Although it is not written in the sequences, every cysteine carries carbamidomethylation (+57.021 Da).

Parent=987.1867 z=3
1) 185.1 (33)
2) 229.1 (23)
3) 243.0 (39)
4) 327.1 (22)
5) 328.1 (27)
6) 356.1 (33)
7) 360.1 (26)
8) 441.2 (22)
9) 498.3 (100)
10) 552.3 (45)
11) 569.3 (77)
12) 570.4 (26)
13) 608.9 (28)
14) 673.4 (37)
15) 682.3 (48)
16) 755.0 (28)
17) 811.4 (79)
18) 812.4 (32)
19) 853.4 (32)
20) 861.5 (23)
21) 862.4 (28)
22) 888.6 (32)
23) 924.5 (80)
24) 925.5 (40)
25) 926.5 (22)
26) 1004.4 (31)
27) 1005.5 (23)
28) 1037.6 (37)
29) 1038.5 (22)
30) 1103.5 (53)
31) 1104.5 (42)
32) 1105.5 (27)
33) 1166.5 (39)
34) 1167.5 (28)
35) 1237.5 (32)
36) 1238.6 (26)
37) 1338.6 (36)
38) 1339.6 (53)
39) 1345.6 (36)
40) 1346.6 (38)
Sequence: VGAGAPVYM(+15.99)AAVLEYLTAEILELAGNAAR(+10.01) - 99%
Molecular formula: C126[13C]6H213N29[15N]4O41S
Monoisotopic mass: 2958.5400 Da
Precursor mass error: -0.6 ppm
Explained intensity: 84%
Precursor neutral mass: 2958.538 Da
Order taken from the database: V1-A5, P6-V7, Y8-M9
Explained peaks:
185.1: y1
327.1: y3
328.1: a5
356.1: b5
441.2: y4
498.3: y5
552.3: b7
569.3: y6
570.4: y6 isotope
608.9: b13²⁺
673.4: b14²⁺
682.3: y7
755.0: b15²⁺
811.4: y8
812.4: y8 isotope
862.4: b9
888.6: b18-H2O²⁺
924.5: y9
925.5: y9 isotope
1004.4: b11
1005.5: b11 isotope
1037.6: y10
1038.5: y10 isotope
1103.5: b12
1104.5: b12 isotope
1166.5: y11
1167.5: y11 isotope
1237.5: y12
1238.6: y12 isotope
1338.6: y13
1345.6: b14
1346.6: b14 isotope

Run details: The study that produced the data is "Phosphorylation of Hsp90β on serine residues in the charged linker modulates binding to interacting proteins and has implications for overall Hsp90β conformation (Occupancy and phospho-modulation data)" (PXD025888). Sample organism: Homo sapiens. The mass spectrometer used for acquisition was Orbitrap Fusion. The fragment scans are low resolution (about ±0.5 m/z).